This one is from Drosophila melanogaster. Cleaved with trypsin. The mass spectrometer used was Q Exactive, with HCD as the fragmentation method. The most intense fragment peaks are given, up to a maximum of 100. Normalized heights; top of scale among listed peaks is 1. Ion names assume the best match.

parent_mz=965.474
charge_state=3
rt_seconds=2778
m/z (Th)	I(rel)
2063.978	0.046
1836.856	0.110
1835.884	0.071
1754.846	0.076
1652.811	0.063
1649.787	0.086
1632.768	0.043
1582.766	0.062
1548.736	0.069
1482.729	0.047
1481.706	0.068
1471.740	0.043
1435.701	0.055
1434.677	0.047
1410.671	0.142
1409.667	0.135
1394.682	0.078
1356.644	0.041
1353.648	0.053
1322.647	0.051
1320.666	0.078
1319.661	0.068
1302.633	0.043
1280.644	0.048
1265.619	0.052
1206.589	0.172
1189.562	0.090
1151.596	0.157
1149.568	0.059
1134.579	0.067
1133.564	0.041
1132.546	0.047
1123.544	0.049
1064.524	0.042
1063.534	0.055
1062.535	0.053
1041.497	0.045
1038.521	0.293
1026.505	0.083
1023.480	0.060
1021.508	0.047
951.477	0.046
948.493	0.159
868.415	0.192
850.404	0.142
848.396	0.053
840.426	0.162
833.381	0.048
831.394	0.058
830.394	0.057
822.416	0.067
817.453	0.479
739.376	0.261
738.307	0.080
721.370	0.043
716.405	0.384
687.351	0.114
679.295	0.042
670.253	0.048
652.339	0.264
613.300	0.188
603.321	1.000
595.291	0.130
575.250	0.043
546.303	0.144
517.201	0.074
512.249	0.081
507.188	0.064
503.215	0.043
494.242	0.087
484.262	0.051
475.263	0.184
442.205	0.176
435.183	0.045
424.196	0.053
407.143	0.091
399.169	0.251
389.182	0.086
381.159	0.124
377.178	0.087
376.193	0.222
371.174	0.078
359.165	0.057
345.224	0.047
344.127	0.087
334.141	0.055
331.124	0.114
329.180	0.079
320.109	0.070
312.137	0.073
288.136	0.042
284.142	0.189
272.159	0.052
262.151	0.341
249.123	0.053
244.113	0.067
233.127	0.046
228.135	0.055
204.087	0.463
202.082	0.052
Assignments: 442.205: y4, 652.339: y6 +PL, 739.376: y7 +S, 868.415: y8 +E, 1038.521: y9 +K(ac), 1151.596: y10 +I, 1280.644: y11 +E, 1394.682: y12 +N, 1481.706: y13 +S, 1582.766: y14 +T, 1754.846: y16 +TA, 334.141: b3 +GEF, 435.183: b4 +T, 1041.497: b10, 424.196: y4-H2O, 721.370: y7-H2O, 850.404: y8-H2O, 1021.508: y9-NH3, 1134.579: y10-NH3, 1835.884: y17-H2O, 1410.671: y26-NH3²⁺, 575.250: b6-H2O, 738.307: b7-H2O, 1023.480: b10-H2O, 1482.729: b15-H2O, 272.159: internal-TAV, 331.124: internal-SNE
Candidate: GEFTGTYITAVTATSNEIK(ac)ESPLHGTQ (confidence 0.99)
Bond coverage: 14 of 26
Observed mass: 2893.400 Da
Order not shown by the fragments: G1-F3, G5-A10, T12-A13, P22-L23, H24-Q27